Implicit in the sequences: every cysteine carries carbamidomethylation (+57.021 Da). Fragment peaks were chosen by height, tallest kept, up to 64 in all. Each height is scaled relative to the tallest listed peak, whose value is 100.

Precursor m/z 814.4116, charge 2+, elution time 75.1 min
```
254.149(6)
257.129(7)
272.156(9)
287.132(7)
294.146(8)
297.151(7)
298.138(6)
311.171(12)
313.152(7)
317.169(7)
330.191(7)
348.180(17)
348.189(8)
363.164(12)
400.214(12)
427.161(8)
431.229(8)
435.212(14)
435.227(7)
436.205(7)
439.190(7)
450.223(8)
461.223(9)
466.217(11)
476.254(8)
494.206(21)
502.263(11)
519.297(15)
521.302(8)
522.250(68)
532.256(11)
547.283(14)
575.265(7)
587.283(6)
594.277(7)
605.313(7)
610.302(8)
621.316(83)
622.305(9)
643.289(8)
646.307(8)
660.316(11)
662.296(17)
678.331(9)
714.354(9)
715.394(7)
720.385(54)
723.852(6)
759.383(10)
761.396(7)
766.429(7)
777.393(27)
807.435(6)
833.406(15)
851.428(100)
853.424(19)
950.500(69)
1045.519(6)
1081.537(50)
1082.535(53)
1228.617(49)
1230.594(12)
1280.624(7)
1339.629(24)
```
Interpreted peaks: 348.19 y3 +NSK | 435.23 y4 +S | 522.25 y5 +S | 621.32 y6 +V | 720.39 y7 +V | 851.43 y8 +M | 950.50 y9 +V | 1081.54 y10 +M | 1228.62 y11 +F | 272.16 b3 +ALS | 400.21 b4 +Q | 547.28 b5 +F | 678.33 b6 +M | 777.39 b7 +V | 1280.62 b12 | 833.41 y8-H2O | 1339.63 y12-NH3 | 254.15 b3-H2O | 660.32 b6-H2O | 759.38 b7-H2O | 363.16 internal-SQF | 461.22 internal-MVMV | 494.21 internal-SQFM | 1082.54 y10 M+1
ID: ALSQFMVMVVSSNSK [very strong]
Elemental formula: C70H118N18O22S2; Explained intensity: 67%; Bond coverage: 10 of 14; Measured neutral mass: 1626.809 Da; Residues whose order the peaks leave open: A1-S3, N13-K15

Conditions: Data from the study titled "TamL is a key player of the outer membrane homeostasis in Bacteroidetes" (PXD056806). Biological source: Flavobacterium johnsoniae. Experimental condition: medium: CYE medium. Proteins were cut into peptides with trypsin. Spectra were acquired on timsTOF Pro.